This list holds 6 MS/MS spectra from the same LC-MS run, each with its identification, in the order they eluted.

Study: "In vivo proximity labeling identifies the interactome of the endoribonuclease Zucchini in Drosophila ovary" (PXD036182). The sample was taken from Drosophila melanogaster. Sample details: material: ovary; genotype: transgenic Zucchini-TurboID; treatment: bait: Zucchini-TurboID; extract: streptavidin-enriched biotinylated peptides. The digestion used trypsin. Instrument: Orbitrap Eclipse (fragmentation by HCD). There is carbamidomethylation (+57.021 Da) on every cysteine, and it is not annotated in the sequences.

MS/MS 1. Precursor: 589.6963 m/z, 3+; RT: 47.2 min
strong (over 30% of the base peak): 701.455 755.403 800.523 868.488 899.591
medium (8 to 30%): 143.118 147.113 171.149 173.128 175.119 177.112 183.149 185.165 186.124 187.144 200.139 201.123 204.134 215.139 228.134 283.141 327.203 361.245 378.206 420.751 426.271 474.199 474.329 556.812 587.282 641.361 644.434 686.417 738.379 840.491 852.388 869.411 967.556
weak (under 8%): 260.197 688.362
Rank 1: KPSLSQNIVVGGIITLK
Reliability: firm
Fragment annotation: y1 at 147.113 | internal-SL-CO at 173.128 | internal-IT-CO at 187.144 | internal-NI-CO at 200.139 | internal-SL at 201.123 | internal-IT at 215.139 | internal-NI at 228.134 | y2 at 260.197 | internal-NIV at 327.203 | y3 at 361.245 | b7++ at 378.206 | b4 at 426.271 | y4 at 474.329 | b6 at 641.361 | y6 at 644.434 | y7 at 701.455 | b7-NH3 at 738.379 | b7 at 755.403 | y8 at 800.523 | a8 at 840.491 | b8 at 868.488 | y9 at 899.591 | b9 at 967.556

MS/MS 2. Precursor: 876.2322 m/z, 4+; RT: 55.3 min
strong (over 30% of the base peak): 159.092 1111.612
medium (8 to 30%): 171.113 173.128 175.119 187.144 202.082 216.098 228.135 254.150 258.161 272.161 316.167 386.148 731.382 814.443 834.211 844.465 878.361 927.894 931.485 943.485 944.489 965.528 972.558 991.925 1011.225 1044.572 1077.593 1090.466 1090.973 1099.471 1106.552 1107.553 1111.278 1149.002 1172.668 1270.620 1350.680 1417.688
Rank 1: AVTVTGVNRFITAELWQKESVSLKLTNNLNR
Reliability: good
Fragment annotation: W immonium at 159.092 | b2 at 171.113 | y1 at 175.119 | internal-TN at 216.098 | internal-NL at 228.135 | b3-H2O at 254.150 | b3 at 272.161 | y6 at 731.382 | y7 at 844.465 | y16++ at 965.528 | y8 at 972.558 | y27+++ at 1044.572 | y28+++ at 1077.593 | y29+++ at 1111.278 | y29+++ M+1 at 1111.612 | y10 at 1172.668

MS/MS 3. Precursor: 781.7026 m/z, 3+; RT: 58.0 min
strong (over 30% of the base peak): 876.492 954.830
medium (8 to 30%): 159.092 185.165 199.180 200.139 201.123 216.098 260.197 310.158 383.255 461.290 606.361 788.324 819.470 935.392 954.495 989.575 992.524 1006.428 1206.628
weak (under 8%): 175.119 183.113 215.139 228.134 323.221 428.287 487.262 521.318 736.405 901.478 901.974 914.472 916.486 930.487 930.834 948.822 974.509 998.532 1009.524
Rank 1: IVDDCGGAFAMGCIGGGVFQAIK
Reliability: good
Fragment annotation: a2 at 185.165 | internal-IGG at 228.134 | y2 at 260.197 | y5 at 606.361 | b8 at 788.324 | y8 at 819.470 | y9 at 876.492 | b9 at 935.392 | y10 at 989.575 | b10 at 1006.428 | y12 at 1206.628

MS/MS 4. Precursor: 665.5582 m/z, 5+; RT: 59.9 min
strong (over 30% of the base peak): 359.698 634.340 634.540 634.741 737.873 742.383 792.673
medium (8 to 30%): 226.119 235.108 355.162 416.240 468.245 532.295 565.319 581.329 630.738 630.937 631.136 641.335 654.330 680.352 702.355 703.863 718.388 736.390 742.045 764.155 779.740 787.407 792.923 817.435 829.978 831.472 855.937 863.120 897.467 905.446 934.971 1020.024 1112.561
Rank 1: GVPQEIIHLIGQGISAHVAGAAGNKYTAQTGHK
Reliability: good
Fragment annotation: internal-PQE at 355.162 | internal-PQEI at 468.245 | internal-PQEII at 581.329 | y31^5 at 634.340 | y31^5 M+1 at 634.540 | y31^5 M+2 at 634.741 | y6 at 641.335 | y21+++ at 680.352 | y14++ at 702.355 | internal-PQEIIH at 718.388 | y15++ at 737.873 | y23+++ at 742.045 | y7 at 742.383 | y24+++ at 779.740 | y16++ at 787.407 | y25+++ at 817.435 | y17++ at 855.937 | y26+++ at 863.120 | y8 at 905.446 | y19++ at 934.971 | y21++ at 1020.024 | y23++ at 1112.561

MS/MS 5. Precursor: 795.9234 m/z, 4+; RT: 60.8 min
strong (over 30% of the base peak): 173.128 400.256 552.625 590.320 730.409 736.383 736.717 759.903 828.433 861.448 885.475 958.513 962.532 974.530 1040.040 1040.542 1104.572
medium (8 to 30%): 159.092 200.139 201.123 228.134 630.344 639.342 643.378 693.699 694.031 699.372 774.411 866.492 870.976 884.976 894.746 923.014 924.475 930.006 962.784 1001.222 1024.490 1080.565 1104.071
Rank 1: ARVISQQSLERSYHIFYQIMSGSVPGVK
Reliability: good
Fragment annotation: internal-IS-CO at 173.128 | internal-IS at 201.123 | y4 at 400.256 | b14+++ at 552.625 | b15+++ at 590.320 | b16+++ at 639.342 | y7 at 643.378 | b17+++ at 693.699 | b17+++ M+1 at 694.031 | y8 at 730.409 | b18+++ at 736.383 | b18+++ M+1 at 736.717 | b13++ at 759.903 | b14++ at 828.433 | y9 at 861.448 | b15++ at 884.976 | b15++ M+1 at 885.475 | b16++ at 958.513 | y10 at 974.530 | b17++ at 1040.040 | b17++ M+1 at 1040.542 | b18++ at 1104.071 | b18++ M+1 at 1104.572

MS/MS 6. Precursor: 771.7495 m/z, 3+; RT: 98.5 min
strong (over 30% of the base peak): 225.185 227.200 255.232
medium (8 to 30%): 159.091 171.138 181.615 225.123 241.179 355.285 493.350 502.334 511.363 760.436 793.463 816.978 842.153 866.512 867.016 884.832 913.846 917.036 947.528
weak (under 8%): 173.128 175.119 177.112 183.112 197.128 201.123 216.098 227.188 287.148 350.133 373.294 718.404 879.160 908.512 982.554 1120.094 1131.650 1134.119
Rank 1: SDFMTVLSDLQHILIRATPR
Reliability: good
Fragment annotation: y1 at 175.119 | b3 at 350.133 | y13++ at 760.436 | y14++ at 816.978 | y15++ at 866.512 | y15++ M+1 at 867.016 | y16++ at 917.036 | y17++ at 982.554